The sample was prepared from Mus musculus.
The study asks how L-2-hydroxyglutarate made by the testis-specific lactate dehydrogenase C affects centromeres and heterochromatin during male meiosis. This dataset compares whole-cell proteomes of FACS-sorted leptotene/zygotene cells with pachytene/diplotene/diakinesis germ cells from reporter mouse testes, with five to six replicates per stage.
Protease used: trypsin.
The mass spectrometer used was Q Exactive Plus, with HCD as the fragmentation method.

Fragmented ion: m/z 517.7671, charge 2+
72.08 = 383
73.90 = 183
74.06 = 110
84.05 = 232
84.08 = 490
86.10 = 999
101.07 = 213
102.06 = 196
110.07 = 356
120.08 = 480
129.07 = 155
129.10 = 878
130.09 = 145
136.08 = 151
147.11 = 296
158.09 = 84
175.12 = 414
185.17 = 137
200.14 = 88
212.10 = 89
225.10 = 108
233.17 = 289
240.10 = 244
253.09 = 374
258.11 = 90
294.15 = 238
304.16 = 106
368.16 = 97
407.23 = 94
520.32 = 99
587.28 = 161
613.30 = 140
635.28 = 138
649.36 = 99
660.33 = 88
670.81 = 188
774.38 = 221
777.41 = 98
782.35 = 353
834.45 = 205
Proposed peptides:
- EQQELLM[Oxidation]K, 0.99
Formula: C43H75N11O16S
Calculated mass: 1033.5114 Da
Backbone bonds with an ion: 6 of 7
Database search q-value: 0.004
Protein: WD repeat and HMG-box DNA-binding protein 1 (Wdhd1, P59328)
Protein positions: 753-760
Species: Mus musculus
Residues the ladder does not order: E1-Q2
Assignments: 84.05 = imm(E-H2O), 84.08 = imm(K-NH3), 86.10 = imm(L/I), 101.07 = imm(Q), 102.06 = a1, 129.10 = y1-H2O, 130.09 = y1-NH3, 147.11 = y1, 240.10 = b2-H2O, 258.11 = b2, 294.15 = y2, 368.16 = b3-H2O, 407.23 = y3, 520.32 = y4, 649.36 = y5, 777.41 = y6